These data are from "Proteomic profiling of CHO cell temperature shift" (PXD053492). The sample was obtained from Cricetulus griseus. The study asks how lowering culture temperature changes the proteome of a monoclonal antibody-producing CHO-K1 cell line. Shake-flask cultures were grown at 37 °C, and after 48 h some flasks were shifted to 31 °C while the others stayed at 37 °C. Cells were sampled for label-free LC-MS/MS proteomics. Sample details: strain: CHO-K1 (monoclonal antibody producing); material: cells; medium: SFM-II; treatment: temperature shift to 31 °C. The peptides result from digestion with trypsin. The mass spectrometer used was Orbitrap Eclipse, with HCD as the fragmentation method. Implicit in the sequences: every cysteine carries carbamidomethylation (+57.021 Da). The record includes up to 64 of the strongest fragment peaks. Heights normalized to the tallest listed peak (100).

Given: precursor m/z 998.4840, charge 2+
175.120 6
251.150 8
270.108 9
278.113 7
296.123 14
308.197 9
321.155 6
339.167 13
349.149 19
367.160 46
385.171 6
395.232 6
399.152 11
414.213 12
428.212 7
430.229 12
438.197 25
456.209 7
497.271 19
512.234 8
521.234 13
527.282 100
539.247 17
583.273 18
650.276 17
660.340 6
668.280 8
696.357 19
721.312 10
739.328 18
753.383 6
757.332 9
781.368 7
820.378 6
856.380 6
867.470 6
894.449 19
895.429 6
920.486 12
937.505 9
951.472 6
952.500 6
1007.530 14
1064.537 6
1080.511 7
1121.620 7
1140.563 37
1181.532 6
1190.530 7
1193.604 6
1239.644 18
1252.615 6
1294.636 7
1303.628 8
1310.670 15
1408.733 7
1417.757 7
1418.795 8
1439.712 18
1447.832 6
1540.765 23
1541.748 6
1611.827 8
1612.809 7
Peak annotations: b4-18 = 367.160; y9 = 1140.563; b5-18 = 438.197; y13 = 1540.765; y4 = 497.271; y12 = 1439.712; b8-18 = 739.328; y10 = 1239.644; b6-18 = 539.247; y11 = 1310.670; b3-18 = 296.123; y7 = 920.486; internal LYH = 414.213; b8 = 757.332; y14 = 1611.827; b7-18 = 668.280; a5 = 428.212; b5 = 456.209; y5 = 660.340; b10-18 = 895.429; b4 = 385.171
Sequence: EPSAATEAVGYFLYHLID
P(correct): 0.99
Chemical formula: C93H134N20O29; Error: -4.6 ppm; Bonds covered: 9 of 17; Protein match: Leucine-rich PPR motif-containing protein, mitochondrial (Lrpprc, G3GV47); Neutral mass: 1994.953 Da; Order not shown by the fragments: E1-A4, G10-Y11, F12-L13, H15-D18